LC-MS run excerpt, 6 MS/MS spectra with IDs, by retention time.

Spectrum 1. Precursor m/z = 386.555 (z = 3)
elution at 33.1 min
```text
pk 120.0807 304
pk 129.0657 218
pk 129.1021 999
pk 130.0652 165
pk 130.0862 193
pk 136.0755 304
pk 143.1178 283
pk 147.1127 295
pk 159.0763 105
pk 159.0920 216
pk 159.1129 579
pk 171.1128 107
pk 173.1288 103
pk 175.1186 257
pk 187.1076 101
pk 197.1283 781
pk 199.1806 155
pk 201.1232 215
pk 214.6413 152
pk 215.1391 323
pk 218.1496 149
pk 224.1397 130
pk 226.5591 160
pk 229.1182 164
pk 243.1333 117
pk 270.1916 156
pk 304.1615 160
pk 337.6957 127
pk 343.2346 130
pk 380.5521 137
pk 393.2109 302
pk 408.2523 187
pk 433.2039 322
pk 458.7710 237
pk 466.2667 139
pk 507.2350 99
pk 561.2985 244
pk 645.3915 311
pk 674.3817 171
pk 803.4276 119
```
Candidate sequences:
1. QLIELKEER | 99%
Calculated mass: 1156.6452 Da | Residues whose order the peaks leave open: Q1-I3
What each peak is:
| m/z | ion |
|---|---|
| 175.12 | y1 |
| 224.14 | b2-H2O |
| 304.16 | y2 |
| 337.70 | y5(2+) |
| 380.55 | p-H2O(3+) |
| 393.21 | y6-H2O(2+) |
| 433.20 | y3 |
| 466.27 | b4-H2O |
| 561.30 | y4 |
| 674.38 | y5 |
| 803.43 | y6 |

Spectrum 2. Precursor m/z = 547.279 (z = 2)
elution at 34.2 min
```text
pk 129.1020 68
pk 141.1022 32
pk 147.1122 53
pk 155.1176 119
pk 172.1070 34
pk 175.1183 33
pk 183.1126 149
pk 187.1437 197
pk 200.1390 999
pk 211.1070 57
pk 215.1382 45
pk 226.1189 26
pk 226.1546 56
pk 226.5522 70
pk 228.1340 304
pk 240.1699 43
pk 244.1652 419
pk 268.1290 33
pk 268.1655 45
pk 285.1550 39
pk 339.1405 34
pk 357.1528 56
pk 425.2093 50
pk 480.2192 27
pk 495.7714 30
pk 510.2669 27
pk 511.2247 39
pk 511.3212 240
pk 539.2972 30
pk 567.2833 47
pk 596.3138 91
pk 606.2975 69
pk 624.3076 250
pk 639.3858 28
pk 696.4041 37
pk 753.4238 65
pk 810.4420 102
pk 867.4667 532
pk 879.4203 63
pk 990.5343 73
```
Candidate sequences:
1. TIVEENFNK | 90%
Calculated mass: 1092.5451 Da | Residues whose order the peaks leave open: T1-I2, V3-N8
What each peak is:
| m/z | ion |
|---|---|
| 129.10 | y1-H2O |
| 147.11 | y1 |
| 187.14 | a2 |
| 215.14 | b2 |
| 879.42 | y7 |
Further peaks fit a co-eluting peptide: NLGGGGGAPGIPK [z=2] - b2 228.13, y2 244.17, b3 285.16, y5 511.32, y7 639.39, y8 696.40, y9 753.42, y10 810.44, y11 867.47

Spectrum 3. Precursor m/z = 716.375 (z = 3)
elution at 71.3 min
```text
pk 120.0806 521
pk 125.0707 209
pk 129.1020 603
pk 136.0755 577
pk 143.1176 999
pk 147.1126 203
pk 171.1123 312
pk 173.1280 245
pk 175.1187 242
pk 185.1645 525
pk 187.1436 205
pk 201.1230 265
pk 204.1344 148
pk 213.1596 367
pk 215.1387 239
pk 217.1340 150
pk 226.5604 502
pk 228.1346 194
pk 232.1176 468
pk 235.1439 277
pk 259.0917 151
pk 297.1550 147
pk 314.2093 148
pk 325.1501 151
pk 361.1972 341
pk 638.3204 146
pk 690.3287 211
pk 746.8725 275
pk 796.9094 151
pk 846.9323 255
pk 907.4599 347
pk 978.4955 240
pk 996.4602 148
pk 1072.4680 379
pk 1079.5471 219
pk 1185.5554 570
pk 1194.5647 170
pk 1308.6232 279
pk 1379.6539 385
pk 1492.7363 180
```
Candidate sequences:
1. GIGNLTVIANDTAFEDRGVGK | 99%
Calculated mass: 2146.1018 Da | Residues whose order the peaks leave open: G1-I2, N4-L5, T6-V7, F14-V19
What each peak is:
| m/z | ion |
|---|---|
| 120.08 | imm(F) |
| 129.10 | y1-H2O |
| 143.12 | a2 |
| 147.11 | y1 |
| 171.11 | b2 |
| 173.13 | int. TV-CO |
| 185.16 | int. VI-CO |
| 187.14 | int. LT-CO |
| 201.12 | int. TV |
| 204.13 | y2 |
| 213.16 | int. VI |
| 215.14 | int. LT |
| 228.13 | b3 |
| 314.21 | int. LTV |
| 325.15 | b4-NH3 |
| 690.33 | y13(2+) |
| 746.87 | y14(2+) |
| 846.93 | y16(2+) |
| 907.46 | y8 |
| 978.50 | y9 |
| 1079.55 | y10 |
| 1194.56 | y11 |
| 1308.62 | y12 |
| 1379.65 | y13 |
| 1492.74 | y14 |

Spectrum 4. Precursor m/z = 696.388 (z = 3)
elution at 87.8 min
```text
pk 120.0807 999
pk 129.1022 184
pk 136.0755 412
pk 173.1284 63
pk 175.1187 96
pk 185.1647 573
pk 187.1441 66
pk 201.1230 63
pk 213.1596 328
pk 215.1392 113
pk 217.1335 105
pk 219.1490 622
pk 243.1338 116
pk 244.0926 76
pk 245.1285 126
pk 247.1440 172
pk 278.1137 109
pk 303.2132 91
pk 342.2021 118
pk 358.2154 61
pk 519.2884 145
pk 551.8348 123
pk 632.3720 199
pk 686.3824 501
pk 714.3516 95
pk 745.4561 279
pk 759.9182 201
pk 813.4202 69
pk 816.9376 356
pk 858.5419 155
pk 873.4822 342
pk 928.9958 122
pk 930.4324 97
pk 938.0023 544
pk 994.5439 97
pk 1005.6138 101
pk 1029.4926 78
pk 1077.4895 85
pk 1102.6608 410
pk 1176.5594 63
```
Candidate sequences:
1. VLELNFPIVEVSSSEIRR | 90%
Calculated mass: 2086.1423 Da | Residues whose order the peaks leave open: P7-R17
What each peak is:
| m/z | ion |
|---|---|
| 120.08 | imm(F) |
| 175.12 | y1 |
| 185.16 | a2 |
| 213.16 | b2 |
| 215.14 | int. LE-CO |
| 217.13 | int. FP-CO |
| 243.13 | int. LE |
| 245.13 | int. FP |
| 342.20 | b3 |
| 358.22 | int. FPI |
| 686.38 | y12(2+) |
| 759.92 | y13(2+) |
| 816.94 | y14(2+) |
| 873.48 | y15(2+) |
| 929.00 | y16-H2O(2+) |
| 938.00 | y16(2+) |
| 994.54 | y17(2+) |

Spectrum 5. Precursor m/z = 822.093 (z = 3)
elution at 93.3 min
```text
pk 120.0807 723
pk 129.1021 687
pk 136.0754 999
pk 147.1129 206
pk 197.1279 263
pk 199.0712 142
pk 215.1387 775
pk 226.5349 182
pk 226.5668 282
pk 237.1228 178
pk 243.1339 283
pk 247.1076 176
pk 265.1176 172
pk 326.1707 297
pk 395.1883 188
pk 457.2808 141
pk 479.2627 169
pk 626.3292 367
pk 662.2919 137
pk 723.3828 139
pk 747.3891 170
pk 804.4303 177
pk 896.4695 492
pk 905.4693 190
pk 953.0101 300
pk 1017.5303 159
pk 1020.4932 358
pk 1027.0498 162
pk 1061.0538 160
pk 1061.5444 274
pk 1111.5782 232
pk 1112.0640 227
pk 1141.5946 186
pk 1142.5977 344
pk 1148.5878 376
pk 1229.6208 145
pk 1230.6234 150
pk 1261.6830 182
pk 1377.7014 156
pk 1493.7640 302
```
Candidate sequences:
1. ELTSEIAQVTMIKDTLENSVSR | 99%
Calculated mass: 2463.2527 Da | Residues whose order the peaks leave open: E1-L2, A7-V9, T10-M11, L16-R22
What each peak is:
| m/z | ion |
|---|---|
| 215.14 | a2 |
| 243.13 | b2 |
| 326.17 | b3-H2O |
| 747.39 | y13(2+) |
| 804.43 | y7 |
| 896.47 | y16(2+) |
| 905.47 | y8 |
| 953.01 | y17(2+) |
| 1017.53 | y18(2+) |
| 1020.49 | y9 |
| 1061.05 | y19(2+) |
| 1111.58 | y20(2+) |
| 1148.59 | y10 |
| 1261.68 | y11 |
| 1493.76 | y13 |

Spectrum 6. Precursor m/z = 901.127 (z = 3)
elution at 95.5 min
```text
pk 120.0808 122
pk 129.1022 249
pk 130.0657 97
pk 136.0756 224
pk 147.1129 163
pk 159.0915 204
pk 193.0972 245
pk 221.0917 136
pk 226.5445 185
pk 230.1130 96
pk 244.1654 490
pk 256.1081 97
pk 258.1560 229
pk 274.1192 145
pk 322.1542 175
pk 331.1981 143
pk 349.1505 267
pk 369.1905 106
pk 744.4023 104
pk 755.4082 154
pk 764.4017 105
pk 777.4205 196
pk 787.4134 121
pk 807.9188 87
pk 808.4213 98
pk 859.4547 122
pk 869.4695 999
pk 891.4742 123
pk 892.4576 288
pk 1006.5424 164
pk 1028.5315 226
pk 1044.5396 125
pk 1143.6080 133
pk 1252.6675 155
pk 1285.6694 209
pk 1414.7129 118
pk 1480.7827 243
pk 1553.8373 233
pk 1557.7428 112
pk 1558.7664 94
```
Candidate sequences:
1. GYQITQFFYPLAEHGFLEVEGKK | 90%
Calculated mass: 2700.3588 Da | Residues whose order the peaks leave open: G1-Y2, I4-Y9, P10-E13, G15-K22
What each peak is:
| m/z | ion |
|---|---|
| 120.08 | imm(F) |
| 129.10 | y1-H2O |
| 136.08 | imm(Y) |
| 147.11 | y1 |
| 193.10 | a2 |
| 221.09 | b2 |
| 349.15 | b3 |
| 777.42 | y14(2+) |
| 1006.54 | y9 |
| 1143.61 | y10 |
| 1553.84 | y14 |
| 1558.77 | b13 |

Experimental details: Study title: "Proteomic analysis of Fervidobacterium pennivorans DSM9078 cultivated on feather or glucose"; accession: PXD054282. Organism(s): Fervidobacterium pennivorans DSM 9078. Sample conditions: strain: DSM 9078; genome: CP003260. Proteolysis was carried out with trypsin. The peptides were measured on Orbitrap Exploris 480.